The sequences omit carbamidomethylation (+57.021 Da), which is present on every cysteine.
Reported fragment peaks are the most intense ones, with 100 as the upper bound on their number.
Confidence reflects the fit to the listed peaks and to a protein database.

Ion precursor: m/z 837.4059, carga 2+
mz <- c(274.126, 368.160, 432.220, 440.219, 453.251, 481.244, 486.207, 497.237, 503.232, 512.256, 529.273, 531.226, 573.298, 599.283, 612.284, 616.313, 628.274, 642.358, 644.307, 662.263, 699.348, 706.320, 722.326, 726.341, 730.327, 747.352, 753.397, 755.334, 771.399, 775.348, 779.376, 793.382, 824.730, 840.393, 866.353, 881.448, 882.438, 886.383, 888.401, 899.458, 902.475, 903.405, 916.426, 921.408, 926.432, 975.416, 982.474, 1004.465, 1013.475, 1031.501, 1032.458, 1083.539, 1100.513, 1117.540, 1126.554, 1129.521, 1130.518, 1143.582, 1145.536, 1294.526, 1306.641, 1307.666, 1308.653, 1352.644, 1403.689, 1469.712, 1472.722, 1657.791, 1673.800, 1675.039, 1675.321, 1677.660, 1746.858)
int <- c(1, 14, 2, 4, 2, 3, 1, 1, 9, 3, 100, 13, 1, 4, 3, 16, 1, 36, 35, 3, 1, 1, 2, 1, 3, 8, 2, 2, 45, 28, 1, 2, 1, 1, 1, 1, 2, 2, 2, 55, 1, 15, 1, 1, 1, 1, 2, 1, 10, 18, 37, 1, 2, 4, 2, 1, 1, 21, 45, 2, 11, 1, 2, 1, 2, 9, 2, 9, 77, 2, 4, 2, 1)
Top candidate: GFYYLMQELPQER
ID confidence: firm
Calculated monoisotopic mass: 1672.7919 Da; Mass error: +3.2 ppm; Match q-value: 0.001; From protein: Long-chain specific acyl-CoA dehydrogenase, mitochondrial (Acadl, P51174); Residues whose order the peaks leave open: G1-F2, Q11-R13
Ions assigned: 432.22 (y3 +QER); 529.27 (y4 +P); 642.36 (y5 +L); 771.40 (y6 +E); 899.46 (y7 +Q); 1143.58 (y9 +LM); 1306.64 (y10 +Y); 1469.71 (y11 +Y); 368.16 (b3 +GFY); 531.23 (b4 +Y); 644.31 (b5 +L); 775.35 (b6 +M); 903.41 (b7 +Q); 1032.46 (b8 +E); 1145.54 (b9 +L); 753.40 (y6-H2O); 881.45 (y7-H2O); 882.44 (y7-NH3); 1013.48 (y8-NH3); 1126.55 (y9-NH3); 886.38 (b7-NH3); 1352.64 (b11-H2O); 503.23 (a4); 616.31 (a5); 747.35 (a6); 1117.54 (a9); 1673.80 (precursor); 440.22 (int YYL)

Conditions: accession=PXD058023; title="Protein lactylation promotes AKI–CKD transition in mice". The sample was taken from Mus musculus. Peptides were generated by digestion with trypsin. Instrument used: timsTOF Pro. Where isotope peaks gave a fragment's charge, it was converted to its singly charged m/z.